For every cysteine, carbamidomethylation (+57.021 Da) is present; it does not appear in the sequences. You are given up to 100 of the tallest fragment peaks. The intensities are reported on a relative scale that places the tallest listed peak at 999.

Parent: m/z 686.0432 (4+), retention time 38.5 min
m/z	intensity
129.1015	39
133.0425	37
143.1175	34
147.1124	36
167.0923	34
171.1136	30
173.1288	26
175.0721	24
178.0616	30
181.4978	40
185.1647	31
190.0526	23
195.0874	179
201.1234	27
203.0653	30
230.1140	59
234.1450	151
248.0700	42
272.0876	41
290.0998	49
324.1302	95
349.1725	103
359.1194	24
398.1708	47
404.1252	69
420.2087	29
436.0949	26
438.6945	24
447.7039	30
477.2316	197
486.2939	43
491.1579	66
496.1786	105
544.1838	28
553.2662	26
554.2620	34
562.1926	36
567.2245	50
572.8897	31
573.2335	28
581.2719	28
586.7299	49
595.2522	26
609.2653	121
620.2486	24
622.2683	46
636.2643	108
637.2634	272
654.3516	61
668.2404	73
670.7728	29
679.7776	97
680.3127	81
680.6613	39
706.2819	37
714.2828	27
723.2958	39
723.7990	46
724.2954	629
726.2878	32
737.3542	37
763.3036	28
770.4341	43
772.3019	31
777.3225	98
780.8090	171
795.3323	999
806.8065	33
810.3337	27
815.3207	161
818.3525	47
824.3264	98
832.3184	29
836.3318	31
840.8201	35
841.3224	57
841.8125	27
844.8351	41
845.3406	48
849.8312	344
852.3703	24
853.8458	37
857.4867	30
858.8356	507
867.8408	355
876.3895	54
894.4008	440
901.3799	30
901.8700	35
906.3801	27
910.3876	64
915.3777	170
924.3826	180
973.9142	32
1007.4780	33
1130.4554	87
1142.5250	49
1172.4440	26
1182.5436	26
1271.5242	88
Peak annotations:
147.1124: y1
234.1450: y2
349.1725: y3
420.2087: y4
477.2316: y5
637.2634: y6
724.2954: y7
795.3323: y8
398.1708: y8(2+)
894.4008: y9
447.7039: y9(2+)
1007.4780: y10
195.0874: b2
324.1302: b3
496.1786: b5
609.2653: b6
737.3542: b7
1172.4440: b10
586.7299: b10(2+)
1271.5242: b11
636.2643: b11(2+)
679.7776: b12(2+)
723.2958: b13(2+)
780.8090: b14(2+)
824.3264: b15(2+)
867.8408: b16(2+)
924.3826: b17(2+)
973.9142: b18(2+)
129.1015: y1-H2O
230.1140: y5-H2O(2+)
706.2819: y7-H2O
777.3225: y8-H2O
876.3895: y9-H2O
438.6945: y9-H2O(2+)
670.7728: b12-H2O(2+)
714.2828: b13-H2O(2+)
772.3019: b14-NH3(2+)
815.3207: b15-H2O(2+)
858.8356: b16-H2O(2+)
915.3777: b17-H2O(2+)
167.0923: a2
581.2719: a6
143.1175: int VA-CO
171.1136: int VA
173.1288: int SL-CO
175.0721: int SS
201.1234: int SL
203.0653: int SD
248.0700: int SC
272.0876: int SSD-H2O
290.0998: int SSD
404.1252: int CGAD
436.0949: int DCC
133.0425: C(cam) immonium
723.7990: b13(2+) iso1
Sequence: GHEGDIKDCCVSSDSSLVASCGADSK
Confidence: firm
Modifications: only the fixed ones | Precursor mass error: +2.3 ppm | Explained intensity: 76% | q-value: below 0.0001 | From protein: WD domain, G-beta repeat-containing protein (TGME49_294250, A0A125YFJ0) | Organism: Toxoplasma gondii | Observed mass: 2740.144 Da | Order not shown by the fragments: G1-H2, G4-D5, D8-C10

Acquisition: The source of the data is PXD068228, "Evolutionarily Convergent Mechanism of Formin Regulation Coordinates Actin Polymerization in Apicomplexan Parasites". Origin (species): Toxoplasma gondii ME49. Conditions of this sample: strain: ME49; extract: in-gel tryptic digest. The protease used was trypsin. Instrument: Orbitrap Eclipse.